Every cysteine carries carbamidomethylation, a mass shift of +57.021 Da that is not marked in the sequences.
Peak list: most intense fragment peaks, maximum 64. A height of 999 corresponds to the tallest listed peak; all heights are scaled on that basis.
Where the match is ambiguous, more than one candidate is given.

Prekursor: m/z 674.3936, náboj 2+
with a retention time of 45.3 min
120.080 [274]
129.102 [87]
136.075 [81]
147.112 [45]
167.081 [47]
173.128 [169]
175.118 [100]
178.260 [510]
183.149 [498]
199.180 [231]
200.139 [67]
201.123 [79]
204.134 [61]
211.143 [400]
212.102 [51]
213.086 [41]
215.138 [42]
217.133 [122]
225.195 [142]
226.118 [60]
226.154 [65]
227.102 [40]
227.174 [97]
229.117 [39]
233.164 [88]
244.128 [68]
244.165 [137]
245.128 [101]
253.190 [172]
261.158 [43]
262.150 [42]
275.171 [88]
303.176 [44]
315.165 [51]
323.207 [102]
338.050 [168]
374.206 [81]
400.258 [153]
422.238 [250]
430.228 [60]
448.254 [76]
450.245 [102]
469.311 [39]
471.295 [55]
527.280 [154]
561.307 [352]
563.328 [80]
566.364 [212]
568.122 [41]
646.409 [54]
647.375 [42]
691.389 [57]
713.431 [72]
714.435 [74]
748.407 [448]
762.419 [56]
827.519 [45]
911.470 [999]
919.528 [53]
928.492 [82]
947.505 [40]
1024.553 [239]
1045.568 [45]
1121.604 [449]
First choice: LLPLYGQIFQR - 99%
PTMs: none | Precursor error: +1.2 ppm | Backbone bonds with an ion: 9 of 10 | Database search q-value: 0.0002 | Measured neutral mass: 1346.773 Da | Residues the ladder does not order: none
Peak assignments: {"175.118": "y1", "303.176": "y2", "450.245": "y3", "563.328": "y4", "691.389": "y5", "748.407": "y6", "911.470": "y7", "1024.553": "y8", "1121.604": "y9", "561.307": "y9^2+", "227.174": "b2", "199.180": "a2", "183.149": "int(LP-CO)", "211.143": "int(LP)", "233.164": "int(IF-CO)", "261.158": "int(IF)", "374.206": "int(PLY)", "120.080": "immonium F", "136.075": "immonium Y"}

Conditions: Protease used: trypsin. Mass spectrometer: Orbitrap Fusion Lumos. Fragmentation method: HCD.